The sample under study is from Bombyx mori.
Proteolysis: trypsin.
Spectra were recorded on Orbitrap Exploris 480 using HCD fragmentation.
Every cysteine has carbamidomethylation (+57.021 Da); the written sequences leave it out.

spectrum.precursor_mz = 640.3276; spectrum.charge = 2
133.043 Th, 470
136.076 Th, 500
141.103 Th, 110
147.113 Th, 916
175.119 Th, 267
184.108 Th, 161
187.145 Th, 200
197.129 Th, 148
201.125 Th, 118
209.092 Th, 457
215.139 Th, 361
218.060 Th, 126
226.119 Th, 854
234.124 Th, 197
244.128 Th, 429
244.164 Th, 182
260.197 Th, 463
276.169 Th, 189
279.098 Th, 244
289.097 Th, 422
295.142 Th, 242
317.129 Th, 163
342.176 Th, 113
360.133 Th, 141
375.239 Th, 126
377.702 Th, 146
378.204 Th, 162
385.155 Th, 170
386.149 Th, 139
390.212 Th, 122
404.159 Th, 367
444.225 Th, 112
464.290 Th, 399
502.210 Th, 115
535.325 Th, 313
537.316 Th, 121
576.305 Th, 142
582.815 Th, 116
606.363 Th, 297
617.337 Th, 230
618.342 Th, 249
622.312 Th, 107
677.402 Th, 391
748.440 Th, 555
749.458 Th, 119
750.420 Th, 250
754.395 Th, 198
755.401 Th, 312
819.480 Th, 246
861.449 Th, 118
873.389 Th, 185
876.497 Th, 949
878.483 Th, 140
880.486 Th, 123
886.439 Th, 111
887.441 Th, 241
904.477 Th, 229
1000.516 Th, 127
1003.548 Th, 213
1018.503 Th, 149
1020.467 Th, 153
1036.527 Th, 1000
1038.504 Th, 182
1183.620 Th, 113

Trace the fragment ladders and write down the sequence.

The neutral mass of the precursor (m/z 640.3276, 2+) is 1278.641 Da.

y ladder (C-terminus first), start = water + proton (19.018):
y1 147.113: +128.095 = K
y2 260.197: +113.084 = L/I
y4 464.290: +204.093 = a gap (could be F + G, in either order)
y5 535.325: +71.035 = A
y6 606.363: +71.038 = A
y7 677.402: +71.039 = A
y8 748.440: +71.038 = A
y9 819.480: +71.040 = A
y10 876.497: +57.017 = G
y11 1036.527: +160.030 = C(+57.02)
Step from the last y ion to MH+: 243.12 = a gap (could be D + K, or R + S, in either order)

The b ions, taken from the N-terminus, build up from a proton (1.007):
b2 244.128: +243.121 = a gap (could be D + K, or G + W, or R + S, in either order)
b3 404.159: +160.031 = C(+57.02)
b(n) 873.389: +469.230 = a gap (residues unknown)
b(n) 1020.467: +147.078 = F
Step from the last b ion to MH+ less water: 241.17 = a gap (could be K + L/I, in either order)

b 873.389 plus y 464.290 differs from the neutral mass plus two protons by 57.02 = G

From these steps alone: <gap 243.121>CGAAAAAGFLK. Any L could be I.

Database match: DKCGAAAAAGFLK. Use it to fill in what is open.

DK accounts for the 243.121 gap (calc. 243.122).
The peptide's calculated mass is 1278.639 Da.

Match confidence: very strong, 99%
Marked peaks: 133.043 is imm. C(cam); 147.113 is y1; 218.060 is int CG; 226.119 is b2-H2O; 244.128 is b2; 260.197 is y2; 289.097 is int CGA; 360.133 is int CGAA; 386.149 is b3-H2O; 404.159 is b3; 464.290 is y4; 535.325 is y5; 582.815 is y12(2+); 606.363 is y6; 677.402 is y7; 748.440 is y8; 819.480 is y9; 873.389 is b10; 876.497 is y10; 1020.467 is b11; 1036.527 is y11